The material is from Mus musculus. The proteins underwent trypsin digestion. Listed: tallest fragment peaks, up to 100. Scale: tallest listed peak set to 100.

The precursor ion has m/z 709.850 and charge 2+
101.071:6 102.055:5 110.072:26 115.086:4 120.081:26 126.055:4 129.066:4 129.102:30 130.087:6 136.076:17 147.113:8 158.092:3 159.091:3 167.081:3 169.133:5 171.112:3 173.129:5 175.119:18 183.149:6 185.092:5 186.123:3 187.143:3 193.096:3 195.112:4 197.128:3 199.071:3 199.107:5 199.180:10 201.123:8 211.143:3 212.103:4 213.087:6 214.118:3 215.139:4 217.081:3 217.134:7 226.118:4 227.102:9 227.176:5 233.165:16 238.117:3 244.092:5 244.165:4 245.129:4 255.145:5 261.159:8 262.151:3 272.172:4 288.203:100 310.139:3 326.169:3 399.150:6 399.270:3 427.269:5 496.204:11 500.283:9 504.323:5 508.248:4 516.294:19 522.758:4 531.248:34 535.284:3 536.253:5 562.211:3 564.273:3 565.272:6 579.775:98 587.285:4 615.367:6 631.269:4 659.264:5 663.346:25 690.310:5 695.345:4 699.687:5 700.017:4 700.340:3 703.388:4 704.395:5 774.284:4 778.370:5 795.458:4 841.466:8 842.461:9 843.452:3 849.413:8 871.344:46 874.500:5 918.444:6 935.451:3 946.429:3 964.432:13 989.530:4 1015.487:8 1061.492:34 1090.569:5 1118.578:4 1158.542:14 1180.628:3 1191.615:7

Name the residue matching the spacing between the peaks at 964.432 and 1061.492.
It works out to 97.060, which fits proline (P) (residue mass 97.053).

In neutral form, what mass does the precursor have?
In daltons, 1417.685, from (m/z − 1.00728) × 2.

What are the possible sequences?
- LFPPS[+27.9949]ADYPDLR (prob. 0.90)

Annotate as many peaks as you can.
288.203 (y2), 579.775 (y10^2+), 1061.492 (y9), 531.248 (y9^2+), 120.081 (F immonium), 663.346 (y5), 175.119 (y1), 136.076 (Y immonium), 233.165 (a2), 1158.542 (y10), 964.432 (y8), 496.204 (int PPS[+27.9949]AD), 500.283 (y4), 261.159 (b2), 849.413 (y7), 217.134 (int FP-CO), 213.087 (int PS[+27.9949]), 399.150 (int PS[+27.9949]AD), 778.370 (y6), 659.264 (int PPS[+27.9949]ADY), 185.092 (int PS[+27.9949]-CO), 245.129 (int FP), 195.112 (int PP), 310.139 (int PPS[+27.9949]), 946.429 (y8-H2O), 158.092 (y1-NH3), 562.211 (int PS[+27.9949]ADY), 326.169 (int PDL)

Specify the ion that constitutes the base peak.
What appears at m/z 288.203 is y2, namely the last 2 residues (LR), charge 1+.

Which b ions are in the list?
b2.